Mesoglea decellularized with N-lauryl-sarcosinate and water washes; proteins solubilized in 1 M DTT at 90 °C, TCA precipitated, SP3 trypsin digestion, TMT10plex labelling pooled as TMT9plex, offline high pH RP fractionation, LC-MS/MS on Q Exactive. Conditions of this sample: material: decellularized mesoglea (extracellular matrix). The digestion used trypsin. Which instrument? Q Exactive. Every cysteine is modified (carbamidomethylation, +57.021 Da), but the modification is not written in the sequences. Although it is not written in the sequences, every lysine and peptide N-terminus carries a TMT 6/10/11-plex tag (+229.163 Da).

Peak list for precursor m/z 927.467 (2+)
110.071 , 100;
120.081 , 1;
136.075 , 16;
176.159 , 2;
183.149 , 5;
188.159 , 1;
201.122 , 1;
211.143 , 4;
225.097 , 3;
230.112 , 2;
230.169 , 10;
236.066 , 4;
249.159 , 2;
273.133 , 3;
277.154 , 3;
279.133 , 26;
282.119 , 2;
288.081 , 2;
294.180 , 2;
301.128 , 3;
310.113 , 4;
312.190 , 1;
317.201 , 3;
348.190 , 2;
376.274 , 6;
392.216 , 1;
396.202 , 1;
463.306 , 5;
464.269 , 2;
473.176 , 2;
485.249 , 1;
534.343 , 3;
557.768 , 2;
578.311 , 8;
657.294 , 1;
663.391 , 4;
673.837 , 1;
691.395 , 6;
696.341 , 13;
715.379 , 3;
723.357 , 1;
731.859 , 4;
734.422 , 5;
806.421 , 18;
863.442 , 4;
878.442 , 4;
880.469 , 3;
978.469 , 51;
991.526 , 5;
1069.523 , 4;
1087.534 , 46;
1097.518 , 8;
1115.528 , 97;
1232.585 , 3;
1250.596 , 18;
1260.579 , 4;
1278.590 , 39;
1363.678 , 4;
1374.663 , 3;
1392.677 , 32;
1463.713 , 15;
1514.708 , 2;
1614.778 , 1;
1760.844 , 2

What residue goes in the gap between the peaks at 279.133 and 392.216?
The distance between the peaks is 113.083, which fits the residue mass of leucine or isoleucine (L/I), 113.084.

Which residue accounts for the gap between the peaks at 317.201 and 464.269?
That is a gap of 147.068, so it matches phenylalanine (F) (residue mass 147.068).

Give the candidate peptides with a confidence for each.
{"SFNIDGDHYLAIPY": "secure, 99%"}

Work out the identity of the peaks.
H immonium	110.071
b8	1115.528
b7	978.469
a8	1087.534
b9	1278.590
y2	279.133
a9	1250.596
b5	806.421
Y immonium	136.075
b10^2	696.341
intact tag	230.169
b3	578.311
b8-H2O	1097.518
b4	691.395
internal IP-CO	183.149
b11^2	731.859
internal GDH	310.113
internal IP	211.143
b9-H2O	1260.579
b6	863.442
internal YL	277.154
internal HY	301.128
b1	317.201
internal HY-CO	273.133
b2	464.269
internal GDHY	473.176
internal YL-CO	249.159
internal YLA	348.190
internal DGD	288.081
y3	392.216
F immonium	120.081
internal HYLA	485.249

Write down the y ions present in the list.
y2 and y3.

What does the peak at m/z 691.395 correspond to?
The ion b4 accounts for m/z 691.395: the first 4 residues (SFNI), charge 1+.

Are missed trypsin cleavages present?
None present.